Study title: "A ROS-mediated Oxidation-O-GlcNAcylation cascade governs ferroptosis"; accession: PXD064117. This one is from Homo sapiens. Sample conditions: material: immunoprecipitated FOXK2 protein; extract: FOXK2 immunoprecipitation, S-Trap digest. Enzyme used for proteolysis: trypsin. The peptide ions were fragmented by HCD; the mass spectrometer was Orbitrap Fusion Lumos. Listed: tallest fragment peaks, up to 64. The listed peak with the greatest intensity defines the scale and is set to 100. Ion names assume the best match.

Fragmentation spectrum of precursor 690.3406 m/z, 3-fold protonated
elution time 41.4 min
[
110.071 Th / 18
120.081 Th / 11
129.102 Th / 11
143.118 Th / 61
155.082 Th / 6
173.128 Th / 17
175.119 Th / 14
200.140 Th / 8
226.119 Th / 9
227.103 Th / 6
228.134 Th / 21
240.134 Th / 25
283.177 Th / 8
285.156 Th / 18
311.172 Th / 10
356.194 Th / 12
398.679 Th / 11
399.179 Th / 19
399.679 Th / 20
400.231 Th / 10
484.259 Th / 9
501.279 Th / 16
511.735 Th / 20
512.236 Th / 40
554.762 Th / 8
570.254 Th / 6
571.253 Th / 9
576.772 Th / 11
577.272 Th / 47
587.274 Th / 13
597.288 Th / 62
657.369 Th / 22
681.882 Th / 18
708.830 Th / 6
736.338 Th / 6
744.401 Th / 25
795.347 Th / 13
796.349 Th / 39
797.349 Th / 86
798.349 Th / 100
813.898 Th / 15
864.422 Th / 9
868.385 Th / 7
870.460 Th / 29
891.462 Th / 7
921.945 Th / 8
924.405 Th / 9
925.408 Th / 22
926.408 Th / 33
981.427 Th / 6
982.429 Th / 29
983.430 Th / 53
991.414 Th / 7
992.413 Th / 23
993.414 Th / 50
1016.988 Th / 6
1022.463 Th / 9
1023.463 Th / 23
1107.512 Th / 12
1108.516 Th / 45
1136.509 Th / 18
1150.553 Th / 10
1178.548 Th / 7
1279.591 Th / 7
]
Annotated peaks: 744.401 (y7), 657.369 (y6), 228.134 (b3), 110.071 (imm(H)), 501.279 (y4), 813.898 (y14 2+), 175.119 (y1), 120.081 (imm(F)), 1150.553 (y10), 400.231 (y3), 864.422 (y15 2+), 200.140 (a3), 891.462 (y8), 1279.591 (y11), 1178.548 (b11), 708.830 (y12 2+)
Peptide call: GGLNTPLHESD(+57.02)FSGVTPQR [leaning]; alternatively GGLNTPLHE(+57.02)SDFSGVTPQR [doubtful]
The peaks do not settle the modification site.